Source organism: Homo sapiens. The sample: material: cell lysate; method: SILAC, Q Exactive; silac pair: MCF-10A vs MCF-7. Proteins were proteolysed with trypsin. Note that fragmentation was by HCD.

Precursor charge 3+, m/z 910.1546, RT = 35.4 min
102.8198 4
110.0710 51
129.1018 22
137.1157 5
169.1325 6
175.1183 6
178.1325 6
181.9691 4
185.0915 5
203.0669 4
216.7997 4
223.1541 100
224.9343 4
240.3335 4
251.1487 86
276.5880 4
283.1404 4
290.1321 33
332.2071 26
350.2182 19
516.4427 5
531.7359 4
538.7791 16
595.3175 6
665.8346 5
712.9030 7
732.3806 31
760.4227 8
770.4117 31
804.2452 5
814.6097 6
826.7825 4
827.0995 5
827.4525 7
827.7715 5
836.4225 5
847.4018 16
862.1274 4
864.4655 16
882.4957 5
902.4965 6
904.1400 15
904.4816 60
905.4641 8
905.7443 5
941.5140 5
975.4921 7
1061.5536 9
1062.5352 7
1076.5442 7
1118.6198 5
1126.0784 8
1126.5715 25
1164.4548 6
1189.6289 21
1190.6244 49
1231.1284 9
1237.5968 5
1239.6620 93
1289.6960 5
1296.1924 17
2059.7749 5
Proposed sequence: HIVKEFKRETGVDLTKDNMALQR
Reliability: near certain, 99%
Chemical formula: C118H198N36O36S
Theoretical neutral mass: 2727.4490 Da
Protein: Stress-70 protein, mitochondrial (HSPA9, P38646)
Protein positions: 285-307
Organism: Homo sapiens
Measured neutral mass: 2727.442 Da
Stretches of unproven order: F6-V12, N18-Q22
Peak labels: 223.1541: a2; 1239.6620: y21^2+; 251.1487: b2; 904.4816: precursor-17^3+; 110.0710: H immonium; 732.3806: y6; 770.4117: b13^2+; 332.2071: b3-18; 1189.6289: y10; 350.2182: b3; 1296.1924: y22^2+; 847.4018: y7; 538.7791: y9^2+; 864.4655: y22^3+; 904.1400: precursor-18^3+; 1231.1284: y21-17^2+; 1061.5536: y18^2+; 1126.0784: y19^2+; 975.4921: y8; 712.9030: b12^2+; 1076.5442: y9; 175.1183: y1; 595.3175: y10^2+; 941.5140: b16^2+